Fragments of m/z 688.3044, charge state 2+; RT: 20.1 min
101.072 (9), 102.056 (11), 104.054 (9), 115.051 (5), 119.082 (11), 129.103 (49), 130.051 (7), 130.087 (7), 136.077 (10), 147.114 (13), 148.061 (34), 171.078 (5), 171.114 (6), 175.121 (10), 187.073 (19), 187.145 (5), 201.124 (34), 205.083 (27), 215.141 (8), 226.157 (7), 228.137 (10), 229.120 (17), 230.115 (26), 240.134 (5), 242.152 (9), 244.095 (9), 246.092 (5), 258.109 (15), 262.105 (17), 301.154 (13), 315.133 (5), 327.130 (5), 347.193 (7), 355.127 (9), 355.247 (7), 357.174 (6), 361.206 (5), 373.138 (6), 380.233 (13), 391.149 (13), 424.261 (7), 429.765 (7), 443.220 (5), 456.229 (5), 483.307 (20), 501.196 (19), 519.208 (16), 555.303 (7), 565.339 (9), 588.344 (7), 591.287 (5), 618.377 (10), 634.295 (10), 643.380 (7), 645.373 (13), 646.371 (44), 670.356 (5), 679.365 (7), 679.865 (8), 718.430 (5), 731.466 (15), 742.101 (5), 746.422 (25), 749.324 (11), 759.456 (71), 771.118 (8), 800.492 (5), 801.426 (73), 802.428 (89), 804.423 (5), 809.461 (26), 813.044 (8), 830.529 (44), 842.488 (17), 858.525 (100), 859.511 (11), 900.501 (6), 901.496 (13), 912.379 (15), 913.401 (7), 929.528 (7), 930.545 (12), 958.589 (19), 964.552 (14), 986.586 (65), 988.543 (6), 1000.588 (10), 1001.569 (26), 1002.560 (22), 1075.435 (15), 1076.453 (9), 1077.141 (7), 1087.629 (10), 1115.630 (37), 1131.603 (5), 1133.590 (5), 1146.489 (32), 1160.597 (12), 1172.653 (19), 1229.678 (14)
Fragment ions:
101.072,imm Q
102.056,imm E
136.077,imm Y
175.121,y1
230.115,b2
301.154,b3
634.295,y5
749.324,y6
912.379,y7
1075.435,y8
1146.489,y9
Shortlist:
* TQAYYDSGEWR (confidence 90%)
Mods: none
Formula: C61H82N16O21
Calculated mass: 1374.5840 Da
Matched intensity: 10%
Cleavages seen: 6 of 10
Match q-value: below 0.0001
Protein match: Oxidoreductase domain protein (DEACI_3301, A0A8S0WHE0)

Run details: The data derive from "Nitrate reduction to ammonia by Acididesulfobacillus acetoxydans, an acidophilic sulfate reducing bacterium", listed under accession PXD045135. The sample is from Acididesulfobacillus acetoxydans. Sample conditions: strain: DSM 29876; material: cells; medium: anoxic basal medium with glycerol and yeast extract; time: mid-exponential phase; treatment: nitrate as electron acceptor (20 mM nitrate). Proteolysis was carried out with trypsin. The instrument in this experiment was Orbitrap Exploris 480; ions were fragmented by HCD.